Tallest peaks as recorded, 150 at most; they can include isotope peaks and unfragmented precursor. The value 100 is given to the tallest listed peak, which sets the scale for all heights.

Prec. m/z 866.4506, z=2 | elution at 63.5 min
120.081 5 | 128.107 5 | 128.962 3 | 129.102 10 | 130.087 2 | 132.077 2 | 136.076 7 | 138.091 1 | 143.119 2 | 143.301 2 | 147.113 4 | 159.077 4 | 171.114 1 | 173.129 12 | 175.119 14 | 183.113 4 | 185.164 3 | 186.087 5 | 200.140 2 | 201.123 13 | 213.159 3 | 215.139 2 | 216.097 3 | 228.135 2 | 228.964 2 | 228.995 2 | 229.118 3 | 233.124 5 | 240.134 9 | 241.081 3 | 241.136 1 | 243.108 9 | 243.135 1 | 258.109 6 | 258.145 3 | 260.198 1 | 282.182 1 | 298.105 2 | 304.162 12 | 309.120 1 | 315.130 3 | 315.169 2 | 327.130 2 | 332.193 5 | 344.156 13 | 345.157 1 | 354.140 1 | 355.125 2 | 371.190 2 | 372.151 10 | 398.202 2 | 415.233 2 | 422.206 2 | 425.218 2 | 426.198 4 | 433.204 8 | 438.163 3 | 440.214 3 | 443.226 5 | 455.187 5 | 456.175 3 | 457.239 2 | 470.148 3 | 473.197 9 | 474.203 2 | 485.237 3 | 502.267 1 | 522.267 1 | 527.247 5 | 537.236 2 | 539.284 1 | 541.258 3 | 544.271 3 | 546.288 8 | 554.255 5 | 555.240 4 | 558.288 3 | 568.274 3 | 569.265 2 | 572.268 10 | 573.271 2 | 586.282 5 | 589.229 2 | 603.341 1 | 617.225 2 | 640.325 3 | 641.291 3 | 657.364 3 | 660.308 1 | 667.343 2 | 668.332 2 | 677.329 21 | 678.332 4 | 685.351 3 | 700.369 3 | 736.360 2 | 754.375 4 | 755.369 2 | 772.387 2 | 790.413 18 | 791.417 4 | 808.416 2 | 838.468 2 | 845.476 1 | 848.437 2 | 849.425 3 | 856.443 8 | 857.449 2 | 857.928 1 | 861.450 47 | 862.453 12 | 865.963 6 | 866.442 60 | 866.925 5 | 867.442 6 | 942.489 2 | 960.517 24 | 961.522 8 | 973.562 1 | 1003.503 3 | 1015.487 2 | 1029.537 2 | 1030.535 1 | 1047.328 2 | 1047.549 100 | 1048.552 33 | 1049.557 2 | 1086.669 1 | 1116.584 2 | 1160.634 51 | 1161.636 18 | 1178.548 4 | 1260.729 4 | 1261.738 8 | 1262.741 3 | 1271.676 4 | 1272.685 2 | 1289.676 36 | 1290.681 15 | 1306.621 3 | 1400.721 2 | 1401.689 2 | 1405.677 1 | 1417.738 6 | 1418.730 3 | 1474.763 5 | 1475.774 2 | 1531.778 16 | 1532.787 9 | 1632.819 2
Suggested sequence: VTGGQEISVAIMLEER (0.99)
Mods: none; Chemical formula: C73H126N20O26S; Theoretical neutral mass: 1730.8873 Da; Observed mass: 1730.887 Da; Order not fixed by the main ion series: none
Interpreted peaks:
| m/z | ion |
|---|---|
| 143.119 | VA-CO internal |
| 159.077 | TG internal |
| 171.114 | VA internal |
| 173.129 | a2 |
| 175.119 | y1 |
| 183.113 | b2-H2O |
| 186.087 | GQ internal |
| 201.123 | b2 |
| 215.139 | EI-CO internal |
| 216.097 | TGG internal |
| 240.134 | b3-H2O |
| 241.136 | b3-H2O iso1 |
| 243.108 | GGQ internal |
| 243.135 | EI internal |
| 258.109 | QE internal |
| 258.145 | b3 |
| 304.162 | y2 |
| 315.130 | GQE internal |
| 315.169 | b4 |
| 344.156 | TGGQ internal |
| 345.157 | TGGQ internal iso1 |
| 371.190 | QEI internal |
| 372.151 | GGQE internal |
| 415.233 | a5 |
| 425.218 | b5-H2O |
| 426.198 | b5-NH3 |
| 433.204 | y3 |
| 443.226 | b5 |
| 544.271 | a6 |
| 546.288 | y4 |
| 554.255 | b6-H2O |
| 555.240 | b6-NH3 |
| 572.268 | b6 |
| 573.271 | b6 iso1 |
| 660.308 | y5-NH3 |
| 667.343 | b7-H2O |
| 677.329 | y5 |
| 678.332 | y5 iso1 |
| 685.351 | b7 |
| 700.369 | y12-H2O++ |
| 754.375 | b8-H2O |
| 772.387 | b8 |
| 790.413 | y6 |
| 791.417 | y6 iso1 |
| 861.450 | y7 |
| 862.453 | y7 iso1 |
| 942.489 | b10 |
| 960.517 | y8 |
| 961.522 | y8 iso1 |
| 1029.537 | y9-H2O |
| 1030.535 | y9-H2O iso1 |
| 1047.549 | y9 |
| 1048.552 | y9 iso1 |
| 1049.557 | y9 iso2 |
| 1160.634 | y10 |
| 1161.636 | y10 iso1 |
| 1271.676 | y11-H2O |
| 1272.685 | y11-H2O iso1 |
| 1289.676 | y11 |
| 1290.681 | y11 iso1 |
| 1400.721 | y12-NH3 |
| 1417.738 | y12 |
| 1418.730 | y12 iso1 |
| 1474.763 | y13 |
| 1475.774 | y13 iso1 |
| 1531.778 | y14 |
| 1532.787 | y14 iso1 |
| 1632.819 | y15 |

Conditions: The sample: organism: Metallosphaera javensis; material: whole cells; treatment: none (host monoculture). Proteolysis: trypsin. Instrument: Orbitrap Exploris 480; fragmentation: HCD.